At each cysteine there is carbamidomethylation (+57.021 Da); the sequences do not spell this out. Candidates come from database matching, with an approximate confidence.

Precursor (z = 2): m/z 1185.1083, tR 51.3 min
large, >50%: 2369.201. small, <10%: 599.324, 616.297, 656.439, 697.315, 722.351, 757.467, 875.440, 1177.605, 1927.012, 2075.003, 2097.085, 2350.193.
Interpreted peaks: 656.439 -> y6 | 757.467 -> y7 +T | 1927.012 -> y18 | 2097.085 -> y20 +GI | 599.324 -> b7 | 697.315 -> b8-NH3 | 2369.201 -> parent
Candidate: NGTGIGVDFSTNSTFNTPVSLLK
Confidence in the match: uncertain

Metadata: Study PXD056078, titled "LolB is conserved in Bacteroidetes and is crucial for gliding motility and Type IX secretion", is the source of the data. The sample was obtained from Flavobacterium johnsoniae. Digested with trypsin. The spectra were recorded on timsTOF Pro.